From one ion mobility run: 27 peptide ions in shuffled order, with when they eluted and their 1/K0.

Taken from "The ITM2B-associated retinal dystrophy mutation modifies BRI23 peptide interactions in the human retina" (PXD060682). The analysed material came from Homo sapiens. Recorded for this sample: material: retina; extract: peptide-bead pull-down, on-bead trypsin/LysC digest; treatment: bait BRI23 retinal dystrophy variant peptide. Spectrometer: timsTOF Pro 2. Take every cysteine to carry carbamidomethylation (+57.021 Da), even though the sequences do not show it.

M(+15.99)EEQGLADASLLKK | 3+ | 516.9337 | 20.4 min | 0.826
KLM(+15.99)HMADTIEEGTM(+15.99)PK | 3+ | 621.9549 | 19.9 min | 0.873
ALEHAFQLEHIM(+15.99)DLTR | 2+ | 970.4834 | 35.5 min | 1.220
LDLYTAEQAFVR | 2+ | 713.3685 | 37.3 min | 1.005
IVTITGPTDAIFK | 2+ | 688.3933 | 34.2 min | 0.980
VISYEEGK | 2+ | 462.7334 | 10.0 min | 0.784
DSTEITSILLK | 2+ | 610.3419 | 36.1 min | 0.925
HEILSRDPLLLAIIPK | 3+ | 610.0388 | 39.1 min | 0.891
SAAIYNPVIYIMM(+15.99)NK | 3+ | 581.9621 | 42.1 min | 0.855
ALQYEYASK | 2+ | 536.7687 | 14.1 min | 0.863
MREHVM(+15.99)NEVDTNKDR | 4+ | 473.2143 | 5.8 min | 0.789
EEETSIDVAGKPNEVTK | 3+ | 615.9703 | 13.9 min | 0.947
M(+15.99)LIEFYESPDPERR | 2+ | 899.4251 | 31.5 min | 1.121
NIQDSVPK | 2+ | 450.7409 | 11.0 min | 0.776
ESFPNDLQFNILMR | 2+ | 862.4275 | 41.6 min | 1.116
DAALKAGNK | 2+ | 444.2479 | 33.2 min | 0.760
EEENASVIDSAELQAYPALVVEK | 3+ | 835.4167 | 37.4 min | 0.969
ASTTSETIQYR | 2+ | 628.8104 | 11.8 min | 0.929
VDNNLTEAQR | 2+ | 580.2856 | 8.9 min | 0.867
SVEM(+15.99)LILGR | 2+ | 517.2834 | 38.3 min | 0.843
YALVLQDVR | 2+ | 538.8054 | 29.1 min | 0.887
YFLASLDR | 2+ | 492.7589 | 29.1 min | 0.856
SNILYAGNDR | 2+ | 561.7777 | 15.2 min | 0.884
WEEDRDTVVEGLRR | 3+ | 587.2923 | 18.6 min | 0.863
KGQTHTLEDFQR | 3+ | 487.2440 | 11.3 min | 0.762
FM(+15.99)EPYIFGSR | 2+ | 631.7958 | 31.4 min | 0.917
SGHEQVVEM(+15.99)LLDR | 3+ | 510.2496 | 33.0 min | 0.768